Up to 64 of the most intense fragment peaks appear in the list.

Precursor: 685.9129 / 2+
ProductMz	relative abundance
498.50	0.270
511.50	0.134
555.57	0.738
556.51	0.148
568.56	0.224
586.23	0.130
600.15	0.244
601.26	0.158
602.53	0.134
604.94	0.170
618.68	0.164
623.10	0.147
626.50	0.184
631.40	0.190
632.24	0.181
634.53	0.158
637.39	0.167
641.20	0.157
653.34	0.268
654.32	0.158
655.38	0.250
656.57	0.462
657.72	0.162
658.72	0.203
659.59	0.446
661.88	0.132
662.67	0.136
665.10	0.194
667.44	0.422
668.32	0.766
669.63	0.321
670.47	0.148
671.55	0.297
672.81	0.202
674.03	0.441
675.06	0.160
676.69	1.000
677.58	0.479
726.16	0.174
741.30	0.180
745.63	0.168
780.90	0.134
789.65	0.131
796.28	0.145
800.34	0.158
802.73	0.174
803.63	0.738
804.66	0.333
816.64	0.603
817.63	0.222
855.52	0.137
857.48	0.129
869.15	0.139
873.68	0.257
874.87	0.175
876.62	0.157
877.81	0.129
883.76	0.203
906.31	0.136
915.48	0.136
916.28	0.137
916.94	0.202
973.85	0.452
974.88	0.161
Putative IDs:
  AIAAAGLFTGPLLR: 90%
Chemical formula: C64H107N17O16
Cleavages seen: 5 of 13
Neutral mass: 1369.811 Da
Residues the ladder does not order: A1-A5, G6-L7, P11-R14
Ion assignments: y4 = 498.50, y5 = 555.57, y5 13C = 556.51, b7 = 568.56, y6 = 656.57, y6 13C = 657.72, y7 = 803.63, y7 13C = 804.66, b9 = 816.64, b9 13C = 817.63, b10 = 873.68, b10 13C = 874.87, y9 = 973.85, y9 13C = 974.88

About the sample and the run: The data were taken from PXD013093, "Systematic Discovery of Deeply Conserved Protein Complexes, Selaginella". Biological source: Selaginella moellendorffii. Sample details: run type: fraction series; material: green tissue; extract: native protein extract, size exclusion chromatography; fraction: SEC fraction 12. The protease used was trypsin. Source instrument: Orbitrap Fusion Lumos. Fragment tolerance: 0.5 m/z.